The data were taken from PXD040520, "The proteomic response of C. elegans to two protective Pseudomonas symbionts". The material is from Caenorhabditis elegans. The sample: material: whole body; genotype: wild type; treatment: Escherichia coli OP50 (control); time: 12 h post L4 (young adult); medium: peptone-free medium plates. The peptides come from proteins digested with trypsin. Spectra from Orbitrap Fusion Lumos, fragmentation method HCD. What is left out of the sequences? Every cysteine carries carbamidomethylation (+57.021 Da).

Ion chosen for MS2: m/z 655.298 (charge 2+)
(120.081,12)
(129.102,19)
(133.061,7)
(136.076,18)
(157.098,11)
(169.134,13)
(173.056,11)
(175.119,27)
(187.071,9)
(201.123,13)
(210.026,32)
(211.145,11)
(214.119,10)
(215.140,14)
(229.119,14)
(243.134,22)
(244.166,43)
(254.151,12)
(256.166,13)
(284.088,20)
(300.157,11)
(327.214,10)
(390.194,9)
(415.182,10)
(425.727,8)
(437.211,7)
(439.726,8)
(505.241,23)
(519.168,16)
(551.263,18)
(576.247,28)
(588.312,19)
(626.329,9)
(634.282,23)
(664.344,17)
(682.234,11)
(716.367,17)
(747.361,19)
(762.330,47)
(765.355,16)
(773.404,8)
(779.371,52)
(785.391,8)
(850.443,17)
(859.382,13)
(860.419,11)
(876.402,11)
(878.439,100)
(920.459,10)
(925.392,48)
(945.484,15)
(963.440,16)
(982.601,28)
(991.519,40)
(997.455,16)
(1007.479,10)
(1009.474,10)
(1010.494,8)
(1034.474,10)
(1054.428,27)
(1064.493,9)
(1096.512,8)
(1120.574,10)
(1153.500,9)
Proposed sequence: GVVEYWGCDPK 0.99
Modifications: only the fixed ones
Elemental formula: C59H84N14O18S
Calculated monoisotopic mass: 1308.5809 Da
Share of listed intensity explained: 24%
Bond coverage: 6 of 10
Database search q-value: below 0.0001
Protein match: Serine palmitoyltransferase 2 (sptl-2, Q20375)
Taxon: Caenorhabditis elegans
Observed mass: 1308.581 Da
Stretches of unproven order: G1-V2, G7-D9, P10-K11
Interpreted peaks:
(120.081,12) = none
(129.102,19) = a2
(133.061,7) = none
(136.076,18) = immonium Y
(157.098,11) = b2
(169.134,13) = none
(173.056,11) = none
(175.119,27) = none
(187.071,9) = none
(201.123,13) = none
(210.026,32) = none
(211.145,11) = none
(214.119,10) = none
(215.140,14) = none
(229.119,14) = none
(243.134,22) = none
(244.166,43) = y2
(254.151,12) = none
(256.166,13) = b3
(284.088,20) = none
(300.157,11) = none
(327.214,10) = none
(390.194,9) = none
(415.182,10) = none
(425.727,8) = none
(437.211,7) = none
(439.726,8) = none
(505.241,23) = none
(519.168,16) = int WGCD
(551.263,18) = none
(576.247,28) = y5
(588.312,19) = none
(626.329,9) = none
(634.282,23) = none
(664.344,17) = none
(682.234,11) = none
(716.367,17) = none
(747.361,19) = none
(762.330,47) = y6
(765.355,16) = none
(773.404,8) = none
(779.371,52) = none
(785.391,8) = none
(850.443,17) = none
(859.382,13) = none
(860.419,11) = none
(876.402,11) = none
(878.439,100) = none
(920.459,10) = none
(925.392,48) = y7
(945.484,15) = none
(963.440,16) = none
(982.601,28) = none
(991.519,40) = none
(997.455,16) = none
(1007.479,10) = none
(1009.474,10) = none
(1010.494,8) = none
(1034.474,10) = none
(1054.428,27) = y8
(1064.493,9) = none
(1096.512,8) = none
(1120.574,10) = none
(1153.500,9) = y9